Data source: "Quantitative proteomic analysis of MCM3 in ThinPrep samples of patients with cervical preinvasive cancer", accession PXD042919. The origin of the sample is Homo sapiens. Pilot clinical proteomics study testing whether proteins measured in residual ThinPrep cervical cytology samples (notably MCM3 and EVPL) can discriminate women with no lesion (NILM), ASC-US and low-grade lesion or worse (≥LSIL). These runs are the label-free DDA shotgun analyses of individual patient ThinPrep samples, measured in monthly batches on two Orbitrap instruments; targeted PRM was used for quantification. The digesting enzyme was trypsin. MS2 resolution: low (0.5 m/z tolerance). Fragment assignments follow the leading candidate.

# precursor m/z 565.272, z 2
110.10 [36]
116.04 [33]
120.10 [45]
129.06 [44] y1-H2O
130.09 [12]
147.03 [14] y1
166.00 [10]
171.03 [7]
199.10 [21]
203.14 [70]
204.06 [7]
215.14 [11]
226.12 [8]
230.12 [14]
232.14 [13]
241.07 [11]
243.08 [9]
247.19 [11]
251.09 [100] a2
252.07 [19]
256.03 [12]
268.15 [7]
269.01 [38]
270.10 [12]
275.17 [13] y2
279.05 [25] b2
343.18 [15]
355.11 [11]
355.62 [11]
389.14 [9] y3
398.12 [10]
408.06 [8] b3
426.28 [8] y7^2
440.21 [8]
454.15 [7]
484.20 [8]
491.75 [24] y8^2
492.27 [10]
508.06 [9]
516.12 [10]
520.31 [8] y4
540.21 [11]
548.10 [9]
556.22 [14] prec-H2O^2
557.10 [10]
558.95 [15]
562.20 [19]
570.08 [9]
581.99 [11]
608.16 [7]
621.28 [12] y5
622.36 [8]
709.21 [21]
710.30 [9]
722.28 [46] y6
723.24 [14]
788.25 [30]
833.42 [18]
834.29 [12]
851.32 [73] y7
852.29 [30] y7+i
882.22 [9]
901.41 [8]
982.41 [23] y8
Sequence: FMETTMNKK (99%)
Mods: none; Explained intensity: 38%; Cleavages seen: 8 of 8; Protein: Guanylate-binding protein 6 (GBP6, Q6ZN66); Residues the ladder does not order: none